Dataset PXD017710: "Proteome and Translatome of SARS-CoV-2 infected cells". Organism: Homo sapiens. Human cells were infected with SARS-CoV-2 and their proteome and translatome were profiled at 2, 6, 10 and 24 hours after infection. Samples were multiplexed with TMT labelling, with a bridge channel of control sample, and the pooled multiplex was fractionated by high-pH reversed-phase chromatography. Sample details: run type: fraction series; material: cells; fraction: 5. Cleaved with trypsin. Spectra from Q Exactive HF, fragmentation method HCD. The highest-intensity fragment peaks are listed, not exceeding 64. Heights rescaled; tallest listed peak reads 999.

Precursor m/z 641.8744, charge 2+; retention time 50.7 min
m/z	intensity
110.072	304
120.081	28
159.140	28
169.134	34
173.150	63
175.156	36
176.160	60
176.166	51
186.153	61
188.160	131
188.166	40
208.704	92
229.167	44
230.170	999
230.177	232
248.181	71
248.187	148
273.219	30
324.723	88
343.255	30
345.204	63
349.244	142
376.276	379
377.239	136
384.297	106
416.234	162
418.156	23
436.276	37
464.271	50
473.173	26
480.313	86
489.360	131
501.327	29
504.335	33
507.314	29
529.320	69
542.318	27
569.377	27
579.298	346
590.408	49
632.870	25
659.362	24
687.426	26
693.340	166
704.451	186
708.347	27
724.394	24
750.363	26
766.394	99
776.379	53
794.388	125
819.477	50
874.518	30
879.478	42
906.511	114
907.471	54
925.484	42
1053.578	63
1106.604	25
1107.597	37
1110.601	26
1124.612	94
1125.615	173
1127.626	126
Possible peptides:
- (+229.16)-FSDNTLK(+229.16)	0.99
Formula: C52[13C]8H97N11[15N]2O17
Calculated monoisotopic mass: 1281.7334 Da
Share of listed intensity explained: 53%
Neutral mass: 1281.734 Da
Fragment assignments: 120.081 is immonium F | 230.170 is tag ion | 349.244 is a1 | 376.276 is y1 | 377.239 is b1 | 418.156 is int. SDNT | 436.276 is a2 | 464.271 is b2 | 489.360 is y2 | 579.298 is b3 | 590.408 is y3 | 632.870 is precursor-H2O²⁺ | 687.426 is y4-NH3 | 693.340 is b4 | 704.451 is y4 | 766.394 is a5 | 776.379 is b5-H2O | 794.388 is b5 | 819.477 is y5 | 879.478 is a6 | 906.511 is y6 | 907.471 is b6